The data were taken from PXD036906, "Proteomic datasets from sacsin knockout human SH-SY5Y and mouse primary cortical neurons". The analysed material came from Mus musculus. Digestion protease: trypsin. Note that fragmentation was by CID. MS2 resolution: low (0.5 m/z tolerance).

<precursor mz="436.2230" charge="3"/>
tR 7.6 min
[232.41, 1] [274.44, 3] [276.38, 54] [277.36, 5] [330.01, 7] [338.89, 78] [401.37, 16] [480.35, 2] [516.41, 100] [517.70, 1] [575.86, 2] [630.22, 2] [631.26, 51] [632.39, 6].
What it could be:
1. [TMT6plex]-ASGADERDTR (confidence 0.90)
Chemical formula: C48[13C]4H88N17[15N]O21
Theoretical neutral mass: 1305.6476 Da
Precursor mass error: -0.3 ppm
Matched intensity: 89%
Bond coverage: 3 of 9
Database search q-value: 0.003
Source protein: Microtubule-associated protein 6 (Map6, Q7TSJ2)
Species: Mus musculus
Observed mass: 1305.647 Da
Residues whose order the peaks leave open: A1-D5, R7-D8, T9-R10
Fragment matches: 276.38 y2, 274.44 y4++, 338.89 y5++, 631.26 b5, 516.41 b4 or b8++, 632.39 b5 13C